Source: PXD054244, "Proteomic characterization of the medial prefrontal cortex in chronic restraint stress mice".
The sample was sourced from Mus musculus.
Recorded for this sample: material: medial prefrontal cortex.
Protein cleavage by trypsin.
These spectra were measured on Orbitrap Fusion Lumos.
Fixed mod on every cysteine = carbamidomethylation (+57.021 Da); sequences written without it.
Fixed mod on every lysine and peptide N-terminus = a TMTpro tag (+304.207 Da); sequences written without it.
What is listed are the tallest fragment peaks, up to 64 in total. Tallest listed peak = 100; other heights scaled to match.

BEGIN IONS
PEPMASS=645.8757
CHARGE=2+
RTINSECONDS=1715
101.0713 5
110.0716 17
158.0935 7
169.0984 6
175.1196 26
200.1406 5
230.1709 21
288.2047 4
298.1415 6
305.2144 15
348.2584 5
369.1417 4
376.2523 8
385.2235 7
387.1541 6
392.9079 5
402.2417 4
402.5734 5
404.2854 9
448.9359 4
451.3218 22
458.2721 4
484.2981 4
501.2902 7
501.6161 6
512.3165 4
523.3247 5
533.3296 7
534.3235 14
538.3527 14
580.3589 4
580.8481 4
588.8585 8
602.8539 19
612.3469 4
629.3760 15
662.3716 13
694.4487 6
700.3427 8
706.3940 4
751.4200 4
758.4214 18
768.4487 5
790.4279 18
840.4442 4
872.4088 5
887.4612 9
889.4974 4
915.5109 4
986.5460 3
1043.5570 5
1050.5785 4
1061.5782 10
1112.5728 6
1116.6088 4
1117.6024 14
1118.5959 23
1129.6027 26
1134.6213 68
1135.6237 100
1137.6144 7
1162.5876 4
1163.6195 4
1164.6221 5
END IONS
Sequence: VEEQVNLR (0.99)
Modifications: only the fixed ones | Calculated monoisotopic mass: 1289.7264 Da | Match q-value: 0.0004 | Observed mass: 1289.737 Da | Residues the ladder does not order: none
Annotation: 101.0713 is imm(Q), 158.0935 is y1-NH3, 175.1196 is y1, 288.2047 is y2, 305.2144 is intact tag, 369.1417 is internal EEQ-H2O, 385.2235 is y3-NH3, 387.1541 is internal EEQ, 402.2417 is y3, 404.2854 is b1, 533.3296 is b2, 612.3469 is y5-NH3, 629.3760 is y5, 662.3716 is b3, 758.4214 is y6, 790.4279 is b4, 887.4612 is y7, 889.4974 is b5